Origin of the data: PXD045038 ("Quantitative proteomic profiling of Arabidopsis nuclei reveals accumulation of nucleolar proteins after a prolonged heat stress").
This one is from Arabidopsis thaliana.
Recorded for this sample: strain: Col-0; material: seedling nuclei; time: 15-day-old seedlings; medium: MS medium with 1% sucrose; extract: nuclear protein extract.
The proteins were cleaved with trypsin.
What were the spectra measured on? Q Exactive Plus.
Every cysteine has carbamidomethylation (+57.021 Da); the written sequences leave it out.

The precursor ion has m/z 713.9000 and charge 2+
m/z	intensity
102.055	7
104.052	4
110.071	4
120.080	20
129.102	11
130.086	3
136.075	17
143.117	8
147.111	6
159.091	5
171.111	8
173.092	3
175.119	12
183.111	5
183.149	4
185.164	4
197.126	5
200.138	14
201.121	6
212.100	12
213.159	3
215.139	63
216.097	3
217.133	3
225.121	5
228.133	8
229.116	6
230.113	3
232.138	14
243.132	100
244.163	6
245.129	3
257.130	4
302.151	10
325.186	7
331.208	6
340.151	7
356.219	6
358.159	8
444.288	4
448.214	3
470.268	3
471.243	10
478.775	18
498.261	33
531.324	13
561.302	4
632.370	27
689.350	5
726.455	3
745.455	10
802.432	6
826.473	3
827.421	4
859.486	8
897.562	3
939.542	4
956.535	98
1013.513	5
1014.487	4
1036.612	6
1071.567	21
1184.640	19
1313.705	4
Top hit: IELDPNLTSLVGR
Confidence: high
PTMs: none
Theoretical neutral mass: 1425.7827 Da
Mass error: +1.9 ppm
Explained intensity: 71%
Precursor neutral mass: 1425.785 Da
Explained peaks: 175.119 -> y1+, 232.138 -> y2+, 331.208 -> y3+, 444.288 -> y4+, 531.324 -> y5+, 632.370 -> y6+, 745.455 -> y7+, 859.486 -> y8+, 956.535 -> y9+, 478.775 -> y9++, 1071.567 -> y10+, 1184.640 -> y11+, 1313.705 -> y12+, 243.132 -> b2+, 356.219 -> b3+, 471.243 -> b4+, 939.542 -> y9-NH3+, 470.268 -> y9-NH3++, 225.121 -> b2-H2O+, 215.139 -> a2+, 183.111 -> int SL-H2O, 185.164 -> int LV-CO, 200.138 -> int NL-CO, 201.121 -> int SL, 212.100 -> int PN, 213.159 -> int LV, 228.133 -> int NL, 229.116 -> int LD, 325.186 -> int PNL, 358.159 -> int ELD, 102.055 -> immonium E